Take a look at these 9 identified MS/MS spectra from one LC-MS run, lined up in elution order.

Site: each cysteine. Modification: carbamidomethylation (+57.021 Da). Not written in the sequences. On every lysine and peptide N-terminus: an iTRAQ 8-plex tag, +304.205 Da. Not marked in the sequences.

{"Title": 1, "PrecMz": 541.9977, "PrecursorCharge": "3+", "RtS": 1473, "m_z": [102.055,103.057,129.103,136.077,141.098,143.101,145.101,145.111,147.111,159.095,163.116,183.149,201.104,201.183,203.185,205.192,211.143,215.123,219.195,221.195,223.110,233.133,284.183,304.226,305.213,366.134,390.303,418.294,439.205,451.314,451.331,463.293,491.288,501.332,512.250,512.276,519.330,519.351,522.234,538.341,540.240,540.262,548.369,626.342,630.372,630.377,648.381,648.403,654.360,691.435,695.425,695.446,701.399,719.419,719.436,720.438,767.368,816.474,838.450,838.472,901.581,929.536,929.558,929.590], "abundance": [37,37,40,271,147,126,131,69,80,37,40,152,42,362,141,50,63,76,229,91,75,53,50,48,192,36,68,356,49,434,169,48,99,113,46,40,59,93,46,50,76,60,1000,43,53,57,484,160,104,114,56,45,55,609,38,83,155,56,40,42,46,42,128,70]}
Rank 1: LTEAPIFPK
Est. probability: 99%
Lower-ranked matches: -
Modified residues: only the fixed ones
Peak identities:
- 102.06: Imm-E
- 183.15: internal PI-CO
- 211.14: internal PI
- 305.21: whole tag
- 390.30: a1
- 418.29: b1
- 451.31: y1
- 501.33: b2-H2O
- 519.35: b2
- 548.37: y2
- 630.38: b3-H2O
- 648.38: b3
- 695.45: y3
- 719.42: b4
- 816.47: b5
- 929.56: b6

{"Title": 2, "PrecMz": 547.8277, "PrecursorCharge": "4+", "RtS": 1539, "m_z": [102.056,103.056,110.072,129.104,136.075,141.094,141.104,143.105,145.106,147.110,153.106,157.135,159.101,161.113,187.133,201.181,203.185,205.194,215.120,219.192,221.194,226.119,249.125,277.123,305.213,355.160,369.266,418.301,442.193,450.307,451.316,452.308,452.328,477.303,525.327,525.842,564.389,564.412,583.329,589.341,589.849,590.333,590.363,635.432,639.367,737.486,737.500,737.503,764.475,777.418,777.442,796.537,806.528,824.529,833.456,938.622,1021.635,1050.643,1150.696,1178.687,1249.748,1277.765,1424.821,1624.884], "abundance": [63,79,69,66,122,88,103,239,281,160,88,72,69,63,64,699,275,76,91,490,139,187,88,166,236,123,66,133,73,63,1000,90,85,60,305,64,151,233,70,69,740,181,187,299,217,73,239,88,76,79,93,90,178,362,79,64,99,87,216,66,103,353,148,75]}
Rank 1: KSPQEVFEALK
Est. probability: 99%
Lower-ranked matches: -
Modified residues: only the fixed ones
Peak identities:
- 102.06: Imm-E
- 355.16: internal PQE
- 369.27: b1^2
- 451.32: y1
- 525.33: b4^2
- 564.41: y2
- 589.85: b5^2
- 635.43: y3
- 737.50: b1
- 764.48: y4
- 777.44: b8^2
- 796.54: a2
- 806.53: b2-H2O
- 824.53: b2
- 1150.70: a5
- 1178.69: b5
- 1277.77: b6
- 1424.82: b7
- 1624.88: b9

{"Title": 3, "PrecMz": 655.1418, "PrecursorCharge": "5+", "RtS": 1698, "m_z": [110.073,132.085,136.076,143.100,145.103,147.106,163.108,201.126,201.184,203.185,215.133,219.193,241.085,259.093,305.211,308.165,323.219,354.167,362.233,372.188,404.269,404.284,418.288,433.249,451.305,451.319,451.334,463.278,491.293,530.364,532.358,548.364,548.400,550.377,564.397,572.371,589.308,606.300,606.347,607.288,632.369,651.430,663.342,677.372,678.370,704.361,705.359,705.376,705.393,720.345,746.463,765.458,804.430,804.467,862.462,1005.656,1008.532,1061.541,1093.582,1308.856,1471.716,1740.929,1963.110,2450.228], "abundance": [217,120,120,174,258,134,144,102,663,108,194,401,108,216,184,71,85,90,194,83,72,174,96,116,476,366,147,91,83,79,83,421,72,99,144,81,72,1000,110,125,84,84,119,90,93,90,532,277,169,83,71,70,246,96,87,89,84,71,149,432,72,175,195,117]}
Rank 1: GEDVVQEIEEVDTDEHYKPK
Est. probability: 90%
Lower-ranked matches: -
Modified residues: only the fixed ones
Peak identities:
- 110.07: Imm-H
- 136.08: Imm-Y
- 305.21: whole tag
- 362.23: b1
- 451.32: y1
- 463.28: a2
- 548.36: y2
- 572.37: y4^2
- 606.30: b3
- 677.37: a4
- 705.38: b4
- 804.43: b5
- 804.47: y8-H2O^2
- 862.46: y9-NH3^2
- 1061.54: b7
- 1740.93: y9
- 2450.23: y15-H2O

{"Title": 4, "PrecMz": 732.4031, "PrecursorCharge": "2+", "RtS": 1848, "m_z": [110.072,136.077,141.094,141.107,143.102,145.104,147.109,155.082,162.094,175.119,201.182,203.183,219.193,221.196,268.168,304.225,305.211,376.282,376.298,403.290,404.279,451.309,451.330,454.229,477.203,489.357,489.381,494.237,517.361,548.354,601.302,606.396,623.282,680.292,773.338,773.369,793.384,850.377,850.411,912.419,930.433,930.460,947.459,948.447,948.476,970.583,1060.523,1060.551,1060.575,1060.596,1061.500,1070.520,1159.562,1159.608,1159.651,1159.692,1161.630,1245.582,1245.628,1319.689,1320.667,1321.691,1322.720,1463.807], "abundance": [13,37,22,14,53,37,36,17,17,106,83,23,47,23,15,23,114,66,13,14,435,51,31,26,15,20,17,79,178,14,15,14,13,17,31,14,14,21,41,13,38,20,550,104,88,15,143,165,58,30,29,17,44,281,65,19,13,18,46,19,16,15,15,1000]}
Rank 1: VIPGLGEFGDR
Est. probability: 99%
Lower-ranked matches: -
Modified residues: only the fixed ones
Peak identities:
- 175.12: y1
- 305.21: whole tag
- 376.28: a1
- 404.28: b1
- 454.23: internal PGLGE
- 477.20: y4-NH3
- 494.24: y4
- 517.36: b2
- 601.30: internal PGLGEF
- 623.28: y5
- 680.29: y6
- 793.38: y7
- 850.41: y8
- 930.43: y9-NH3
- 947.46: y9
- 970.58: b7
- 1060.55: y10

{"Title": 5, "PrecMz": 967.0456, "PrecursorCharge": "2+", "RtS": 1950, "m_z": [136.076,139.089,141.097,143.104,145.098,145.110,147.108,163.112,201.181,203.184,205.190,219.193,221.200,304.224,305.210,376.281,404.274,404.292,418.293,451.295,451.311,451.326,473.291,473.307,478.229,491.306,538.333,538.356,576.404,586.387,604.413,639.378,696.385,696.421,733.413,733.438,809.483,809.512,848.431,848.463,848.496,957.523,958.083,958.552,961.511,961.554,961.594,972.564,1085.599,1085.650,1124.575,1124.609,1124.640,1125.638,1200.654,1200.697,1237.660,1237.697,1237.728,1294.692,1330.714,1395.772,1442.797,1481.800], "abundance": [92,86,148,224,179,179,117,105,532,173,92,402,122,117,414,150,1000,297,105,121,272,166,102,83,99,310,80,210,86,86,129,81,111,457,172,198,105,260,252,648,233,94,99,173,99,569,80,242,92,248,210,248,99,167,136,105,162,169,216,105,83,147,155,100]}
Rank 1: VSLEDLYLGTSK
Est. probability: 99%
Lower-ranked matches: -
Modified residues: only the fixed ones
Peak identities:
- 136.08: Imm-Y
- 305.21: whole tag
- 376.28: a1
- 404.27: b1
- 451.31: y1
- 473.31: b2-H2O
- 491.31: b2
- 538.36: y2
- 576.40: a3
- 586.39: b3-H2O
- 696.42: y4
- 733.44: b4
- 809.51: y5
- 848.46: b5
- 958.55: precursor-NH3^2
- 961.55: b6
- 972.56: y6
- 1085.65: y7
- 1124.61: b7
- 1200.70: y8
- 1237.70: b8
- 1395.77: b10
- 1442.80: y10

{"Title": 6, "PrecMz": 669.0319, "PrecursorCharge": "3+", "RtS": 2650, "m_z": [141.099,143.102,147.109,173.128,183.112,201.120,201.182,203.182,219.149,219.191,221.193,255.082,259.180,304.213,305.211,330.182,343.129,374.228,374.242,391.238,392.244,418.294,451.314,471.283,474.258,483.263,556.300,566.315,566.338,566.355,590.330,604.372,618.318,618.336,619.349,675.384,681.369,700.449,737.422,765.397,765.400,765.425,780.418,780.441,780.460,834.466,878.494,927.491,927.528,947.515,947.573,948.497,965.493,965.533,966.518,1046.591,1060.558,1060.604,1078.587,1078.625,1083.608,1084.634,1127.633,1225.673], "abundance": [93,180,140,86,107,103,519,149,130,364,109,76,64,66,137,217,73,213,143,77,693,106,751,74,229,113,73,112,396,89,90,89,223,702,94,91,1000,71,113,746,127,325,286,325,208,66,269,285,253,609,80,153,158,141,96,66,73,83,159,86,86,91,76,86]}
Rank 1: SPEFISLFVDDK
Est. probability: 99%
Lower-ranked matches: -
Modified residues: only the fixed ones
Peak identities:
- 305.21: whole tag
- 392.24: b1
- 451.31: y1
- 471.28: b2-H2O
- 566.34: y2
- 618.34: b3
- 681.37: y3
- 765.40: b4
- 780.44: y4
- 878.49: b5
- 927.49: y5
- 947.52: b6-H2O
- 965.53: b6
- 1060.60: b7-H2O
- 1078.63: b7
- 1127.63: y7
- 1225.67: b8

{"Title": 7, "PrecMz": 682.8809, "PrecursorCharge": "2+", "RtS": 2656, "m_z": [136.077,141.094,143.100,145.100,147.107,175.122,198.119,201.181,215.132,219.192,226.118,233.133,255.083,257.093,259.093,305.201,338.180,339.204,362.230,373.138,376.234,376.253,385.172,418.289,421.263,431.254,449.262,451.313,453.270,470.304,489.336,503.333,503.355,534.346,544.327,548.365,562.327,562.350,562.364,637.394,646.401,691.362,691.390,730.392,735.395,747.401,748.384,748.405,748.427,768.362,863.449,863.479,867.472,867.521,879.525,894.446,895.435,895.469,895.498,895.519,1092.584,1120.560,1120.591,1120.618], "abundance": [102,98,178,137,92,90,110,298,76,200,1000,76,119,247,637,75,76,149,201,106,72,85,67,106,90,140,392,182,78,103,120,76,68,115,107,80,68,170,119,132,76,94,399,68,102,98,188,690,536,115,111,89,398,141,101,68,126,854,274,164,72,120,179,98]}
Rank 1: GSIEGFPQIL
Est. probability: 99%
Lower-ranked matches: -
Modified residues: only the fixed ones
Peak identities:
- 362.23: b1
- 421.26: a2
- 431.25: b2-H2O
- 449.26: b2
- 453.27: y4-NH3
- 470.30: y4
- 534.35: a3
- 544.33: b3-H2O
- 562.35: b3
- 691.39: b4
- 730.39: b5-H2O
- 748.41: b5
- 895.47: b6
- 1120.59: b8

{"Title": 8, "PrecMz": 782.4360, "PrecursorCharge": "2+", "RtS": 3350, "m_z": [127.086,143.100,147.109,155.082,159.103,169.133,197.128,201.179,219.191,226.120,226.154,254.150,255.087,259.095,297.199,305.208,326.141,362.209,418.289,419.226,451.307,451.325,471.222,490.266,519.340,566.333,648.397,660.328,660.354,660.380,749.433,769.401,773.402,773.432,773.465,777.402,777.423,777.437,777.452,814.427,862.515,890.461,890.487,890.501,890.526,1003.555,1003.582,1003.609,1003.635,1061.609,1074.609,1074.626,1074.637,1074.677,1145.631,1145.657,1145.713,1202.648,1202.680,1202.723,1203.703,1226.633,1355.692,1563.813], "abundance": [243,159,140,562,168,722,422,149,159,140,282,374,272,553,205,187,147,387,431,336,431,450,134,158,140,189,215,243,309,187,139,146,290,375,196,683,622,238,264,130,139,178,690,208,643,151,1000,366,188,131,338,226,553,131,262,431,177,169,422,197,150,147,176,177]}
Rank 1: LTEEILAAGPVF
Est. probability: 99%
Lower-ranked matches: -
Modified residues: only the fixed ones
Peak identities:
- 226.12: internal AGP
- 254.15: internal GPV
- 362.21: y3
- 418.29: b1
- 419.23: y4
- 490.27: y5
- 519.34: b2
- 648.40: b3
- 749.43: a4
- 773.43: precursor-H2O^2
- 777.42: b4
- 862.52: a5
- 890.53: b5
- 1003.61: b6
- 1074.64: b7
- 1145.66: b8
- 1202.68: b9

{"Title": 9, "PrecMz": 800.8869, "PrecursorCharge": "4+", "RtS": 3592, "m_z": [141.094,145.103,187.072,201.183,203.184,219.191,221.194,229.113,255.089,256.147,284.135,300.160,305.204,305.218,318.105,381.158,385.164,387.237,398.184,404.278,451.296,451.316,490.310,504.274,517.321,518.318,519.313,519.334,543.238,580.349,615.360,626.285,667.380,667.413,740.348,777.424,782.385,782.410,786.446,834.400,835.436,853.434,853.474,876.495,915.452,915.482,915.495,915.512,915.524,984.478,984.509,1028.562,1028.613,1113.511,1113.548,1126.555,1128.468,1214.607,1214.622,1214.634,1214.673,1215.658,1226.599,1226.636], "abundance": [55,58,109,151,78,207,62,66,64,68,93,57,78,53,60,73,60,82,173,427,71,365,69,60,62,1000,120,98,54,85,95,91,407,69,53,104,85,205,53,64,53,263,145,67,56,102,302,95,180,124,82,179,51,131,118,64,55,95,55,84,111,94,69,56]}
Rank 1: VNPWNIDAVADAMDSALEMADSEK
Est. probability: 99%
Lower-ranked matches: -
Modified residues: only the fixed ones
Peak identities:
- 187.07: internal DA
- 284.14: internal PW
- 404.28: b1
- 451.32: y1
- 518.32: b2
- 580.35: y2
- 626.29: internal PWNID
- 667.38: y3
- 782.41: y4
- 835.44: y5-H2O
- 853.47: y5
- 915.50: b5
- 984.51: y6
- 1028.56: b6
- 1113.55: y7
- 1126.56: b7-NH3
- 1214.63: b8
- 1226.64: y8

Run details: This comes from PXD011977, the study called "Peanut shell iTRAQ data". The sample was prepared from Arachis hypogaea. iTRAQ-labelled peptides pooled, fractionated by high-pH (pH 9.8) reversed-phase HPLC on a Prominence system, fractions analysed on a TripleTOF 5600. The sample: run type: fraction series; material: shell; extract: high-pH reversed-phase peptide fraction; itraq channels: mixed treatment conditions. Cleavage enzyme: trypsin. What were the spectra measured on? TripleTOF 5600.